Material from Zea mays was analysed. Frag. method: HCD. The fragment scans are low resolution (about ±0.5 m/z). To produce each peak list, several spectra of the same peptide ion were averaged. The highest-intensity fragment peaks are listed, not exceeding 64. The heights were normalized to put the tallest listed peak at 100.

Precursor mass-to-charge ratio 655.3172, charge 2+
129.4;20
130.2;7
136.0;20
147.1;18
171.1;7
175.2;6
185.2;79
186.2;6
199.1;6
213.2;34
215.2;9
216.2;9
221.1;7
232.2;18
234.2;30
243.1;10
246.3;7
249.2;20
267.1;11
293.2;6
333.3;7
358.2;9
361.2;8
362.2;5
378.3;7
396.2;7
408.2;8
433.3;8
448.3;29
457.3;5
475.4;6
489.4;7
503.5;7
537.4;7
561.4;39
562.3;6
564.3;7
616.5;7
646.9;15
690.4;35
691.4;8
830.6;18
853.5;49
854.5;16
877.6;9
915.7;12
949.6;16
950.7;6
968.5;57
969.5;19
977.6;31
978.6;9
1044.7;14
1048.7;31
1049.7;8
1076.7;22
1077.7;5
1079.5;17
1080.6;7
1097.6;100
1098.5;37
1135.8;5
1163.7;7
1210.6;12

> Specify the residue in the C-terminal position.
Arginine, R.

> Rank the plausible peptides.
VLEDYELSEGR
Estimated probability: 0.99

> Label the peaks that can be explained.
1097.6: y9
185.2: a2
968.5: y8
853.5: y7
561.4: y5
1098.5: y9 iso1
690.4: y6
213.2: b2
448.3: y4
969.5: y8 iso1
232.2: y2
1079.5: y9-H2O
949.6: b8
854.5: y7 iso1
1210.6: y10
215.2: y2-NH3
361.2: y3
691.4: y6 iso1
562.3: y5 iso1
950.7: b8 iso1
175.2: y1
1135.8: b10
457.3: b4

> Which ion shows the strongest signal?
The signal at m/z 1097.6 corresponds to y9, namely the last 9 residues (EDYELSEGR), charge 1+.

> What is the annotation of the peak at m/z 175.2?
You are looking at y1 at m/z 175.2, which corresponds to the last residue (R), charge 1+.